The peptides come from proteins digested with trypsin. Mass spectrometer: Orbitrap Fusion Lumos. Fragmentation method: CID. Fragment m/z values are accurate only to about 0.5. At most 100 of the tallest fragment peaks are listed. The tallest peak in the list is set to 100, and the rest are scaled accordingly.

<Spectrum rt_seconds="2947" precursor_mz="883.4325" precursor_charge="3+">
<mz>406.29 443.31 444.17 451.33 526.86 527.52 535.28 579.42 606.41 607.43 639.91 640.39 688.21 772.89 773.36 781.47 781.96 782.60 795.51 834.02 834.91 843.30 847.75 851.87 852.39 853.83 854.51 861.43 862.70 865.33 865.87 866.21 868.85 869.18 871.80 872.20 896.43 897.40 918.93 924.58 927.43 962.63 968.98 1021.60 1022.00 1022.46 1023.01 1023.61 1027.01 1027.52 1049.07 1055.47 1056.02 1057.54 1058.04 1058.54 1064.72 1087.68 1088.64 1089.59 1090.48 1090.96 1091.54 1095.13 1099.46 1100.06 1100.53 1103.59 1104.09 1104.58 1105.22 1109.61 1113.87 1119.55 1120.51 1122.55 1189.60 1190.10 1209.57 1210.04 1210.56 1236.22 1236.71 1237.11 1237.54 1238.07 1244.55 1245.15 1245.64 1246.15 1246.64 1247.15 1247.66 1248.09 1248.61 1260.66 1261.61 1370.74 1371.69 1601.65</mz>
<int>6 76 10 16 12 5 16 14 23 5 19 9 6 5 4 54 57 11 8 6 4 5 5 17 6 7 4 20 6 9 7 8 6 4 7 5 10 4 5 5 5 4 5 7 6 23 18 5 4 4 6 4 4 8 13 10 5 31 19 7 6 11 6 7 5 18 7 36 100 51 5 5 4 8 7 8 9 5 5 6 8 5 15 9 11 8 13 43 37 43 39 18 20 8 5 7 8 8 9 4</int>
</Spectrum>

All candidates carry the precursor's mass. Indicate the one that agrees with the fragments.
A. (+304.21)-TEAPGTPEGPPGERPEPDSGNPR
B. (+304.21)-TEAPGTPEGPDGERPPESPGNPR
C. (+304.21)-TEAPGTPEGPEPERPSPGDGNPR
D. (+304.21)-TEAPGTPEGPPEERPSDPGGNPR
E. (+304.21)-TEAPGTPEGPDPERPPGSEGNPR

Option C. Ion types: b and y; matched: 12 for A, 13 for B, 16 for C, 14 for D and 12 for E.

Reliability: secure
Peaks accounted for: 406.29 b1, 443.31 y4, 444.17 y4 13C, 526.86 y10 2+, 535.28 b2, 606.41 b3, 607.43 b3 13C, 639.91 y12 2+, 781.47 y15 2+, 861.43 b6, 896.43 y9, 897.40 y9 13C, 1022.46 y20 2+, 1057.54 y21 2+, 1087.68 b8, 1088.64 b8 13C, 1103.59 b19 2+, 1370.74 b11, 1371.69 b11 13C